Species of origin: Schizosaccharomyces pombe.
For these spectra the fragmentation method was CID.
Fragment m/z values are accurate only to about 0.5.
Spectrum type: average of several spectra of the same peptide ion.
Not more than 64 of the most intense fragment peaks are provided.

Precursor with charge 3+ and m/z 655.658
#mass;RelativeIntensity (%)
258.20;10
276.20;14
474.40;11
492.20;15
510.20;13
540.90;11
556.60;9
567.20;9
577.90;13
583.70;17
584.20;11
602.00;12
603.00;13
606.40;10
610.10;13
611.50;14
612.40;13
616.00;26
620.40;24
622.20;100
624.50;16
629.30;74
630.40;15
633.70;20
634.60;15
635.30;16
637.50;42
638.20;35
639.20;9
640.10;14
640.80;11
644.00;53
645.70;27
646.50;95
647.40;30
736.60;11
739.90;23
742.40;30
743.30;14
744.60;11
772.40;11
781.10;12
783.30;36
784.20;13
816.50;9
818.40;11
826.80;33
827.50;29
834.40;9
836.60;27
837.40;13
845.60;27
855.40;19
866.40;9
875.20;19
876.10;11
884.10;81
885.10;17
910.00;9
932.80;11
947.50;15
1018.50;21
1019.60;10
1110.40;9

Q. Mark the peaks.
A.
ion	m/z
y_2	276.20
y_4	492.20
y_5	629.30
y_6	742.40
y_7	855.40
y_8	1018.50
y_10++	602.00
y_12++	739.90
y_13++	783.30
y_14++	826.80
y_15++	884.10
y_16++	932.80
y_16+++	622.20
b_8	834.40
b_9	947.50
b_9++	474.40
b_10	1110.40
b_14++	781.10
b_15++	845.60
b_16++	910.00
y_5 13C	630.40
y_6 13C	743.30
y_8 13C	1019.60

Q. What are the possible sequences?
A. TPNSSFEALYILHSEEK
Est. probability: 99%
Other candidates: -

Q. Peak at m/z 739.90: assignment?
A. m/z 739.90 is y_12++: the last 12 residues (FEALYILHSEEK), charge 2+.

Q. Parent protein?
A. Protein transport protein sec1 (sec1, O94590), residues 62 to 78.